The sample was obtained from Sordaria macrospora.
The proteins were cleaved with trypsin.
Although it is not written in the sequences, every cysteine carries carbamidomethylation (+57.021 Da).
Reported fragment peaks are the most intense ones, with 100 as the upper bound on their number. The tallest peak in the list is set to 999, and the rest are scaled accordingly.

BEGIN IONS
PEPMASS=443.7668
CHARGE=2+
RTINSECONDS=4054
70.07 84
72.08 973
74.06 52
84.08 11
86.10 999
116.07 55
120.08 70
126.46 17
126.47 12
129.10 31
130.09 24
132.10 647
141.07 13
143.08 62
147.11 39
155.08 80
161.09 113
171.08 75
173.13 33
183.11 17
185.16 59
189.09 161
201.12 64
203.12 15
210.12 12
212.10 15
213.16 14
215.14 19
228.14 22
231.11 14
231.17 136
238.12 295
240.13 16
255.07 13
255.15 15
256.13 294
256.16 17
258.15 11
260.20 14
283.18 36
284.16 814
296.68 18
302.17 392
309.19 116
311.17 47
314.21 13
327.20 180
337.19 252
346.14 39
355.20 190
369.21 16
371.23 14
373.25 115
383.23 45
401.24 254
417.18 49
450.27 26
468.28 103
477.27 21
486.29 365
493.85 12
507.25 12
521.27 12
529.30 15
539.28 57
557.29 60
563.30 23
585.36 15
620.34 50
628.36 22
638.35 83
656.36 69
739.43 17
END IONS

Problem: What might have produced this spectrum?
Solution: {"STLVPGTVL": 0.98}

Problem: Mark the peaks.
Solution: 132.10 -> y1 | 231.17 -> y2 | 486.29 -> y5 | 585.36 -> y6 | 189.09 -> b2 | 302.17 -> b3 | 401.24 -> b4 | 656.36 -> b7 | 213.16 -> y2-18 | 314.21 -> y3-18 | 371.23 -> y4-18 | 468.28 -> y5-18 | 171.08 -> b2-18 | 284.16 -> b3-18 | 383.23 -> b4-18 | 638.35 -> b7-18 | 161.09 -> a2 | 373.25 -> a4 | 628.36 -> a7 | 155.08 -> int(PG) | 173.13 -> int(TV-28) | 183.11 -> int(TV-18) | 201.12 -> int(TV) | 215.14 -> int(TL) | 238.12 -> int(PGT-18) | 240.13 -> int(GTV-18) | 256.13 -> int(PGT) | 258.15 -> int(GTV) | 355.20 -> int(VPGT) | 70.07 -> immonium P | 72.08 -> immonium V | 74.06 -> immonium T | 86.10 -> immonium L/I